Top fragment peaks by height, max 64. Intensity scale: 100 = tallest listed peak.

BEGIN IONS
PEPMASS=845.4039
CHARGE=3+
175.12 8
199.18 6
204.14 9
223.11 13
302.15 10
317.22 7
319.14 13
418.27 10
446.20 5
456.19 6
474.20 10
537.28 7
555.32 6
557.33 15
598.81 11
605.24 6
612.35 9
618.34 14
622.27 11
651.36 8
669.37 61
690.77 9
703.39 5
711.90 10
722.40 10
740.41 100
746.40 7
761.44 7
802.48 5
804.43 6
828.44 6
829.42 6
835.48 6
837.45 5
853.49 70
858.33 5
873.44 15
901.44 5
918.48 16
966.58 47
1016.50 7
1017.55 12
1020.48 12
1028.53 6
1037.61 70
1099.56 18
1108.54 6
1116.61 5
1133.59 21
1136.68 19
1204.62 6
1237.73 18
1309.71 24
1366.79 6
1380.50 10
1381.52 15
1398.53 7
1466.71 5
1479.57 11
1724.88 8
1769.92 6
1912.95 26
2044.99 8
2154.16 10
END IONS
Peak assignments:
204.14,y2
302.15,b3-H2O
317.22,y3
319.14,FGN internal
418.27,y4
474.20,b5-NH3
555.32,y5
605.24,b6-NH3
612.35,y6
622.27,b6
651.36,y7-H2O
669.37,y7
722.40,y8-H2O
740.41,y8
835.48,y9-H2O
853.49,y9
966.58,y10
1037.61,y11
1136.68,y12
1237.73,y13
1381.52,b13-NH3
1398.53,b13
1724.88,y17
1912.95,y19
Proposed sequence: ATFGNMGMNDEETVALIAGGHTLGK (99%)
Formula: C107H172N30O37S2; Calculated mass: 2533.1941 Da; Mass error: -1.7 ppm; Explained intensity: 60%; Bonds covered: 14 of 24; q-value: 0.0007; Measured neutral mass: 2533.190 Da

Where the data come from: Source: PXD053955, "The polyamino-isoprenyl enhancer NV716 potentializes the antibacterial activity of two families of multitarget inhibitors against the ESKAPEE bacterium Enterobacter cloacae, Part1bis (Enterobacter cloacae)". This one is from Enterobacter cloacae. Sample conditions: strain: ATCC 23355; material: cell lysate; extract: streptavidin enrichment of click-labelled proteins. Peptides were produced with trypsin as the protease. What were the spectra measured on? Q Exactive Plus. Note that fragments of known charge are reported as if singly charged.